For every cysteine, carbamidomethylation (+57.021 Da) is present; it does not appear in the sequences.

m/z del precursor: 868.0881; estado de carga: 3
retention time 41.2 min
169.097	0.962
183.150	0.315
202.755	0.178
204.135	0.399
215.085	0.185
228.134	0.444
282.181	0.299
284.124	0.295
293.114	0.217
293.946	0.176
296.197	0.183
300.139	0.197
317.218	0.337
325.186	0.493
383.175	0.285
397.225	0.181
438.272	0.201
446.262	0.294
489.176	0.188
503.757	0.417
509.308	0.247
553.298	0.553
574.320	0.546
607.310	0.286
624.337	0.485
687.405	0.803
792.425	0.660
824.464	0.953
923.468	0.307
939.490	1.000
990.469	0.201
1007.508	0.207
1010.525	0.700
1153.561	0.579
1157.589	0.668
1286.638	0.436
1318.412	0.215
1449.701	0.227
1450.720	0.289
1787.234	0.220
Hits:
* APLNLDPAMTEYEFAN[Deamidated]HIQELGK | high
PTMs: deamidation on N16
Precursor error: +0.1 ppm
Bonds covered: 17 of 22
Protein: Glycine dehydrogenase (decarboxylating) (gcvP, A5FMT0)
Taxon: Flavobacterium johnsoniae
Matched peaks:
204.135,y2
317.218,y3
446.262,y4
574.320,y5
687.405,y6
824.464,y7
939.490,y8
1010.525,y9
1157.589,y10
1286.638,y11
1449.701,y12
169.097,b2
282.181,b3
509.308,b5
624.337,b6
792.425,b8
923.468,b9
1153.561,b11
607.310,b6-NH3
228.134,LN internal
284.124,DPA internal
293.114,EY internal
300.139,PAM internal
325.186,PLN internal
438.272,PLNL internal
553.298,PLNLD internal

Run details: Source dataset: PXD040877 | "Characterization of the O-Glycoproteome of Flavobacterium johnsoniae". Source organism: Flavobacterium johnsoniae UW101. Recorded for this sample: strain: UW101; extract: SDS-PAGE gel bands, trypsin digest. Protease used: trypsin. Source instrument: Orbitrap Fusion Lumos.